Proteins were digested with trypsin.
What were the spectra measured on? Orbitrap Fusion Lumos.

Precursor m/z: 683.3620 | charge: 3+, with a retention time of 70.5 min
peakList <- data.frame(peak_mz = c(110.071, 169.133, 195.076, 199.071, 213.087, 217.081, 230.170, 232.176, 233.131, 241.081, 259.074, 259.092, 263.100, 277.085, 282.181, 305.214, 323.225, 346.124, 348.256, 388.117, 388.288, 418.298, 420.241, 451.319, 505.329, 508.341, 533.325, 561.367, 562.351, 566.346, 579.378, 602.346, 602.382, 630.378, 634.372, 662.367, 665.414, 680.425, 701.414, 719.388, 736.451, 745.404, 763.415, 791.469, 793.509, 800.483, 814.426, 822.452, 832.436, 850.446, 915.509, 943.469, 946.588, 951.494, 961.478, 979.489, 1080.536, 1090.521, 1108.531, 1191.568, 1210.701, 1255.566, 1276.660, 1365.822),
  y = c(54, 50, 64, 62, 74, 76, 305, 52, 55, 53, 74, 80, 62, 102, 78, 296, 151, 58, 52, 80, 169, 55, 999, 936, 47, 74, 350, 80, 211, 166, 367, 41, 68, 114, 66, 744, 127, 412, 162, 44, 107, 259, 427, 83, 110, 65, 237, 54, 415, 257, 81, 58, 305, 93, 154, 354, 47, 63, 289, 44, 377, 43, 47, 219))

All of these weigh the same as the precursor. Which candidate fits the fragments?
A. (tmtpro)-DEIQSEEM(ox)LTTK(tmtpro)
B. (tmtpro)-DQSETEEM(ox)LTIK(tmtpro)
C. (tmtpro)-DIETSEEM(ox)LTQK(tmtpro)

C, sequence (tmtpro)-DIETSEEM(ox)LTQK(tmtpro).

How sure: 0.99
Explained peaks:
ion	m/z
int(SE-H2O)	199.07
int(SE)	217.08
int(EE-H2O)	241.08
int(EM(ox)-H2O)	259.07
int(EE)	259.09
int(EM(ox))	277.09
cleaved tag	305.21
int(SEE)	346.12
b_1	420.24
y_1	451.32
a_2	505.33
b_2	533.33
y_2-H2O	561.37
y_2-NH3	562.35
y_2	579.38
a_3	634.37
b_3	662.37
y_3	680.43
b_4-H2O	745.40
b_4	763.42
y_4	793.51
a_5	822.45
b_5-H2O	832.44
b_5	850.45
a_6	951.49
b_6-H2O	961.48
b_6	979.49
a_7	1080.54
b_7-H2O	1090.52
b_7	1108.53
b_8-CH4SO	1191.57
b_8	1255.57